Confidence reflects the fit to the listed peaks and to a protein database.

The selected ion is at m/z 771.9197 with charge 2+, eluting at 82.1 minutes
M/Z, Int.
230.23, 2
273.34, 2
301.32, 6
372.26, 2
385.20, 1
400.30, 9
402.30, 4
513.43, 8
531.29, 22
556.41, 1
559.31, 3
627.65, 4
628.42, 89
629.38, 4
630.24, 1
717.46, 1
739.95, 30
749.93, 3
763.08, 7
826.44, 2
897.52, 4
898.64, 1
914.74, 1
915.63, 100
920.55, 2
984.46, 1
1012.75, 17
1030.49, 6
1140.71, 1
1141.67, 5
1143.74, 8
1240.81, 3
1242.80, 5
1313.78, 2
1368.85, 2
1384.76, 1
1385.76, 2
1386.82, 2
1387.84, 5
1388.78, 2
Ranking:
1) [TMT6plex]-AVLDPTADEVQR (0.99)
Modified residues: a TMT 6/10/11-plex tag on the N-terminus
Calculated monoisotopic mass: 1541.8252 Da
Precursor error: -0.2 ppm
Share of listed intensity explained: 78%
Cleavages seen: 8 of 11
Species: Paratrimastix pyriformis
Residues whose order the peaks leave open: P5-D8
Identified fragments: 402.30: y3, 531.29: y4, 915.63: y8, 1030.49: y9, 1143.74: y10, 1242.80: y11, 301.32: b1, 400.30: b2, 513.43: b3, 628.42: b4, 1012.75: b8, 1141.67: b9, 1240.81: b10, 1368.85: b11, 763.08: precursor-18^2+

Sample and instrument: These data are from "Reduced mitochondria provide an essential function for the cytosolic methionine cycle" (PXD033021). In terms of species, the sample is from Paratrimastix pyriformis. Sample details: material: cells; tmt channels: differential centrifugation subcellular fractions (LOPIT). The digest was prepared with trypsin. Acquisition details: instrument Orbitrap Fusion, fragmentation CID. Expect fragment mass errors of up to 0.5 m/z.